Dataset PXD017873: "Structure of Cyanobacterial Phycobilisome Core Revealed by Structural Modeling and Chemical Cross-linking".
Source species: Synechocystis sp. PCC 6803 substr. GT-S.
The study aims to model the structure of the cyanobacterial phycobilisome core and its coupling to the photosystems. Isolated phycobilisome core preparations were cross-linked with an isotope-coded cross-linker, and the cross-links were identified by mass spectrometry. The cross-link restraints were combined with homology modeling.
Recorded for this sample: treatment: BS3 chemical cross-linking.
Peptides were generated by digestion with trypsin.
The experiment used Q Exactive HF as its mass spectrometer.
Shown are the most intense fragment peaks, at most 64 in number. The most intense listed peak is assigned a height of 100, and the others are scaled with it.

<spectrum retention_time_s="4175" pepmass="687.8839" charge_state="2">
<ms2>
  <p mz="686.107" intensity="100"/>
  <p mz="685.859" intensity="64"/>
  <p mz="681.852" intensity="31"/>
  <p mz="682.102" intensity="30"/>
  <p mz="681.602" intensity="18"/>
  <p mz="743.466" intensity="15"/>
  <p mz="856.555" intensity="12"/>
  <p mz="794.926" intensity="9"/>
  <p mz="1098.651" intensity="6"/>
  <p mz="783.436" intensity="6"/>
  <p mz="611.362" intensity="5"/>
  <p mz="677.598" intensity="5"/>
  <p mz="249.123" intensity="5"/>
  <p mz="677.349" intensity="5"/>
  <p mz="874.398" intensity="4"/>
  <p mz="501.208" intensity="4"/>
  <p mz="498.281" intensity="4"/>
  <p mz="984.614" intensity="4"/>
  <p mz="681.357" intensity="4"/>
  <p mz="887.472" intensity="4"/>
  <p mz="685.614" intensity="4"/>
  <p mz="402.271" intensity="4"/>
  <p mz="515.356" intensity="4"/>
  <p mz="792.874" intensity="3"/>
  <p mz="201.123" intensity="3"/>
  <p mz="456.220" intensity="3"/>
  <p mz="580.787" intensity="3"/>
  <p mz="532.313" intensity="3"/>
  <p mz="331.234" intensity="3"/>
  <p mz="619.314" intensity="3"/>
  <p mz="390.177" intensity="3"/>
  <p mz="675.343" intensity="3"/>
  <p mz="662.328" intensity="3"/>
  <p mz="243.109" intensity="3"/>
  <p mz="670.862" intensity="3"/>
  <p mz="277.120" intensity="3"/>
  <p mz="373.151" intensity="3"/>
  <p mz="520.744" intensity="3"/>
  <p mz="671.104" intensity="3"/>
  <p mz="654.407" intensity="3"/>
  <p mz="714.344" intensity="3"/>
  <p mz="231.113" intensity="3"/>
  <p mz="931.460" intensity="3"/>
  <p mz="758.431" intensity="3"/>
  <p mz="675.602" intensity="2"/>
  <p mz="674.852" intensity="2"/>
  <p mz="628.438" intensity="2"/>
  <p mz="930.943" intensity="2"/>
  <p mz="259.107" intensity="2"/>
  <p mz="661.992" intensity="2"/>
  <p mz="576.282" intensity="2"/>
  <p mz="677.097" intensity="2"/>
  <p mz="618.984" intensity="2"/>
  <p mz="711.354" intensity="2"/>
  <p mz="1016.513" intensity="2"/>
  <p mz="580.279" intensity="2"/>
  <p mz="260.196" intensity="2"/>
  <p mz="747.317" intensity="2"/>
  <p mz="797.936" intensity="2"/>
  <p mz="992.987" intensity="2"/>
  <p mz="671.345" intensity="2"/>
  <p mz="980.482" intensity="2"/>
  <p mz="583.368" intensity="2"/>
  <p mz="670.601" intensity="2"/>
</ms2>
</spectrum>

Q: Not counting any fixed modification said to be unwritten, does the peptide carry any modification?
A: None.

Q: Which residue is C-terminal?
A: That is lysine (K).

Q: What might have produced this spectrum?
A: EFNQLDIIAAIK
Posterior probability: 0.99

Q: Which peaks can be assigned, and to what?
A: 743.466 (y7); 856.555 (y8); 1098.651 (y10); 249.123 (a2); 501.208 (b4-H2O); 984.614 (y9); 402.271 (y4); 515.356 (y5); 331.234 (y3); 277.120 (b2); 373.151 (b3-H2O); 628.438 (y6); 259.107 (b2-H2O); 260.196 (y2)

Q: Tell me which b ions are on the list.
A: b2.

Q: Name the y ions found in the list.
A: y2, y3, y4, y5, y6, y7, y8, y9 and y10.

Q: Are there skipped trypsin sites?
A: None present.

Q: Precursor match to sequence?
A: The theoretical m/z is 687.8850, which gives an error of -1.6 ppm.